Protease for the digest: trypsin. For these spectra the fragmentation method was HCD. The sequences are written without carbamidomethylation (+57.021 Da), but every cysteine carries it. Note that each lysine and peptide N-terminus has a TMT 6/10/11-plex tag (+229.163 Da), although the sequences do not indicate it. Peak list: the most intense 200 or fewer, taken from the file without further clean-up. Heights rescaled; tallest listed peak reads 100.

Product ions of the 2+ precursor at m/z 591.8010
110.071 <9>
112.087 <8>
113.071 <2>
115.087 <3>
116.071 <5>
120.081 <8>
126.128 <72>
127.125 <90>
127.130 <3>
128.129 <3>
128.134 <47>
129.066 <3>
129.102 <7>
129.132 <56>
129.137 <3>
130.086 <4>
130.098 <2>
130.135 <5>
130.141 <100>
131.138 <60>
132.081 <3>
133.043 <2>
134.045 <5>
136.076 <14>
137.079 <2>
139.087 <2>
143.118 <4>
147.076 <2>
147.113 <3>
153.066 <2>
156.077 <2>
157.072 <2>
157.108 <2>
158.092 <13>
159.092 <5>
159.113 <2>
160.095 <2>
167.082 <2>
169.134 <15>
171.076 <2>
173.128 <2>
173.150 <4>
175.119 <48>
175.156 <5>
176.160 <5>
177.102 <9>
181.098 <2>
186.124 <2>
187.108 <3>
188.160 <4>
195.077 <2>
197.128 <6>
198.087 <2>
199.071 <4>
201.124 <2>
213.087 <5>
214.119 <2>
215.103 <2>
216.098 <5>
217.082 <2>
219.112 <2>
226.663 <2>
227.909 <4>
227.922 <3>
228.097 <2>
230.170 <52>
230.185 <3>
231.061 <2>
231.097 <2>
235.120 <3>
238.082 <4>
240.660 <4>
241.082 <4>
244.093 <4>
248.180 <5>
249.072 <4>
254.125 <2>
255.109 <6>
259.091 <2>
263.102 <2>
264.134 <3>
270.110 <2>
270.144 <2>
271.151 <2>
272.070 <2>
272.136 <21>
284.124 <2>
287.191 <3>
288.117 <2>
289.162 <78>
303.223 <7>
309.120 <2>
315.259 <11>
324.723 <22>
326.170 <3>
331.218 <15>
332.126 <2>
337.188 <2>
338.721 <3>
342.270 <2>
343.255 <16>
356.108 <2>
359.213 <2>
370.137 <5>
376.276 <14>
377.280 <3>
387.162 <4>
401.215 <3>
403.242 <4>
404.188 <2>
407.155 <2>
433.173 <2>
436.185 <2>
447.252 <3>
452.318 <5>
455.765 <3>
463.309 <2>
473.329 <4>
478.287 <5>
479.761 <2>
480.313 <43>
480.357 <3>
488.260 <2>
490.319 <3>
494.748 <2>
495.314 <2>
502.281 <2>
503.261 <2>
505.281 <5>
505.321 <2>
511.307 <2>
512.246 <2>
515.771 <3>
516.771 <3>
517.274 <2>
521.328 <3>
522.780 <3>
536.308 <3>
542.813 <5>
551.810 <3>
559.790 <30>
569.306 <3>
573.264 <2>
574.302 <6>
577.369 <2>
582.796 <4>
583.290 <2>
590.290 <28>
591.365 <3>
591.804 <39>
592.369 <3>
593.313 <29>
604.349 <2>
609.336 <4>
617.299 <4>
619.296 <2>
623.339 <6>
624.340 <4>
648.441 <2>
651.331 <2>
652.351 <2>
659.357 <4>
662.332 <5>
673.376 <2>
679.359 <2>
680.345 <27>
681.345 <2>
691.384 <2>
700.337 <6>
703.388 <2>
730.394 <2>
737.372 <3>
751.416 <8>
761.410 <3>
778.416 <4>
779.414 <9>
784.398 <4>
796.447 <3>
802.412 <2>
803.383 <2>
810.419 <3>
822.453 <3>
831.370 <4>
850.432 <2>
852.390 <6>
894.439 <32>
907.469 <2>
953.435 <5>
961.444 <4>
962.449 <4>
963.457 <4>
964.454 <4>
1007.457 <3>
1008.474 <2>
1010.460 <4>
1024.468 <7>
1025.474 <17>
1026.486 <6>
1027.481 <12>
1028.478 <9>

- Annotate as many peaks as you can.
  y1 +R at 175.119 | y2 +N at 289.162 | y3 +D at 404.188 | y4 +V at 503.261 | y7 +FDS at 852.390 | b1 +T at 331.218 | b2 +F at 478.287 | b4 +DS at 680.345 | b5 +V at 779.414 | b6 +D at 894.439 | b7 +N at 1008.474 | y1-H2O at 157.108 | y1-NH3 at 158.092 | y2-H2O at 271.151 | y2-NH3 at 272.136 | y3-NH3 at 387.162 | y5-NH3 at 573.264 | b4-H2O at 662.332 | b5-H2O at 761.410 | a1 at 303.223 | a4 at 652.351 | a5 at 751.416 | p-H2O^2+ at 582.796 | p-NH3^2+ at 583.290 | p^2+ at 591.804 | imm. R-NH3 at 112.087 | imm. F at 120.081 | cleaved tag at 230.170 | tag reporter at 126.128 | tag reporter at 127.125 | tag reporter at 127.130 | tag reporter at 128.129 | tag reporter at 128.134 | tag reporter at 129.132 | tag reporter at 129.137 | tag reporter at 130.135 | tag reporter at 130.141 | tag reporter at 131.138 | b4 13C at 681.345

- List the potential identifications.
  TFDSVDNR
Match probability: 99%

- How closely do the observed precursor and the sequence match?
  A theoretical m/z of 591.8013 puts the error at -0.4 ppm.

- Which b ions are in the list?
  b1, b2, b4, b5, b6 and b7.